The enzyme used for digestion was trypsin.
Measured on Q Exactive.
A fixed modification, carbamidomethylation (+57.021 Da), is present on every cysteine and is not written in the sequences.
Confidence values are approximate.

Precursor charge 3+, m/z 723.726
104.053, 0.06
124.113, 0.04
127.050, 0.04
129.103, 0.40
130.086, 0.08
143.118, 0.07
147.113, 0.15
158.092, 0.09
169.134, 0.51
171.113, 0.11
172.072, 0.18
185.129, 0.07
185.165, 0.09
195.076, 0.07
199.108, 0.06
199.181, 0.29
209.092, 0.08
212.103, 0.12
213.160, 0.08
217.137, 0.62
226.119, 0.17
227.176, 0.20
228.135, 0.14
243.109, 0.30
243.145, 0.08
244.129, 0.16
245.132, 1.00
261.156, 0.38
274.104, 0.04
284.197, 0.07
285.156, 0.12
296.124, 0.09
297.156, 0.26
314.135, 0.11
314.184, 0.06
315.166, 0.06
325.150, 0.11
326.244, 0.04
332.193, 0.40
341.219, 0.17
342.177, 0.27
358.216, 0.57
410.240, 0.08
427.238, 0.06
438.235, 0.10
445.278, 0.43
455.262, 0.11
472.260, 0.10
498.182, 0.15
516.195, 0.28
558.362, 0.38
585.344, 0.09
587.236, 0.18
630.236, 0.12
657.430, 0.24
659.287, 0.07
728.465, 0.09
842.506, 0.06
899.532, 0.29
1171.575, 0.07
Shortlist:
1. LMLINPTDSDAVGNAVILANK (confidence 99%)
Elemental formula: C94H161N25O31S
Precursor neutral mass: 2168.156 Da
Fragment ions:
147.113 y1 +K
261.156 y2 +N
332.193 y3 +A
445.278 y4 +L
558.362 y5 +I
657.430 y6 +V
728.465 y7 +A
842.506 y8 +N
899.532 y9 +G
245.132 b2 +LM
358.216 b3 +L
585.344 b5 +IN
1171.575 b11
129.103 y1-H2O
130.086 y1-NH3
243.145 y2-H2O
244.129 y2-NH3
314.184 y3-H2O
315.166 y3-NH3
217.137 a2
143.118 int AV-CO
171.113 int AV
172.072 int GN
185.129 int LA
185.165 int VI-CO
199.108 int PT
199.181 int LI-CO
212.103 int NP
213.160 int VI
227.176 int LI
228.135 int IN
243.109 int GNA
274.104 int SDA
284.197 int AVI
285.156 int NAV
296.124 int PTD-H2O
314.135 int PTD
326.244 int VIL
341.219 int LIN
342.177 int AVGN
472.260 int MLIN
516.195 int PTDSD
104.053 immonium M